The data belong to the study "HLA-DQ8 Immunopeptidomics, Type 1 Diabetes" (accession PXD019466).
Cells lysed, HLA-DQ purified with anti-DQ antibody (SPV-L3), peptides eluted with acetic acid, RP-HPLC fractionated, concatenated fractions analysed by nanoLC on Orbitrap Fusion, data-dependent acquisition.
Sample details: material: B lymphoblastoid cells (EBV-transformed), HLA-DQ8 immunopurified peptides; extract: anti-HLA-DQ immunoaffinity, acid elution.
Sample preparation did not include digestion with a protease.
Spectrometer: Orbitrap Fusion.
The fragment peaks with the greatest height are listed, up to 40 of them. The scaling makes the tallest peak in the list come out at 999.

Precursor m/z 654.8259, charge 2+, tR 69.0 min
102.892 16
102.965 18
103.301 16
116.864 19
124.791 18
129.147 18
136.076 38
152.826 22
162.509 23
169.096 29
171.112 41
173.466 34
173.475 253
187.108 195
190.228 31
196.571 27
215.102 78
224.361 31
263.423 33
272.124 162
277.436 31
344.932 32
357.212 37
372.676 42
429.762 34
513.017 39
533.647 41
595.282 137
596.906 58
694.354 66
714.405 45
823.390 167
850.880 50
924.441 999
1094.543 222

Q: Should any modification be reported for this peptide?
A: No modifications to list.

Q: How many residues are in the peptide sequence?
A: It has 12 residues.

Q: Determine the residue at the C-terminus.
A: Alanine [A].

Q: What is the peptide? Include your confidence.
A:
#1 DVGITEVFSDRA: 99%

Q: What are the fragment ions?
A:
  171.112 internal GI
  187.108 a2
  215.102 b2
  272.124 b3
  595.282 y5
  694.354 y6
  823.390 y7
  924.441 y8
  1094.543 y10

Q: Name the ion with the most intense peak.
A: The ion at m/z 924.441 is y8, corresponding to the last 8 residues (TEVFSDRA), charge 1+.

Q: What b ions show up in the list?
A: b2 and b3.